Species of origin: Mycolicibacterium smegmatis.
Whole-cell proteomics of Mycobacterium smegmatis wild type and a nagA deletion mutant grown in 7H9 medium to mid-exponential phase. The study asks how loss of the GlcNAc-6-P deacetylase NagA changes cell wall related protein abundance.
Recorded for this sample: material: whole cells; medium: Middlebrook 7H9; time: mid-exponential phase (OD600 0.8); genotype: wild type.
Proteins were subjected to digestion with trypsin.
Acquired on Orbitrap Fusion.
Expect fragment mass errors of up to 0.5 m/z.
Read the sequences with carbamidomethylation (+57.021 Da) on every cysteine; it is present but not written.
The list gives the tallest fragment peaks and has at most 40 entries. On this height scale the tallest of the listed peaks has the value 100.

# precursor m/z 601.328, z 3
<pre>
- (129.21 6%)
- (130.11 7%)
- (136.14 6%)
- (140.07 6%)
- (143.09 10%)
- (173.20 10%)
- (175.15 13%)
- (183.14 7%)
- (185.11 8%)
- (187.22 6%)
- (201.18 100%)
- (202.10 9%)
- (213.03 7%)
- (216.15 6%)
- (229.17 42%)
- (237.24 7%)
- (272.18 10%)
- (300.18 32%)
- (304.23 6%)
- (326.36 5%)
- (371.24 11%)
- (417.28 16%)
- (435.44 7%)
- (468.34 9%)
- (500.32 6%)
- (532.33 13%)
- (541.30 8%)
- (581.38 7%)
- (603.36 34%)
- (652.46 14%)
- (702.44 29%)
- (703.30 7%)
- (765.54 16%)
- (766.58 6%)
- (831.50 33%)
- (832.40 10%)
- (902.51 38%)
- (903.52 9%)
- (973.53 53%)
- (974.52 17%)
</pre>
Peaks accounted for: 468.34 -> y4 | 581.38 -> y5 | 652.46 -> y6 | 765.54 -> y7 | 129.21 -> y1-H2O | 130.11 -> y1-NH3 | 201.18 -> y2-NH3 | 213.03 -> b2-H2O | 326.36 -> b3-H2O | 136.14 -> immonium Y | 766.58 -> y7 iso1
Top hit: ETLNTYDSILALHLAK
Conf.: 90%
Chemical formula: C81H132N20O26
Calculated mass: 1800.9622 Da
Intensity explained: 28%
Cleavages seen: 4 of 15
Protein match: DUF4194 domain-containing protein (MSMEG_0369, A0QPE4)
Residues: 111-126
Taxon: Mycolicibacterium smegmatis
Neutral mass: 1800.962 Da
Residues the ladder does not order: E1-I9, H13-K16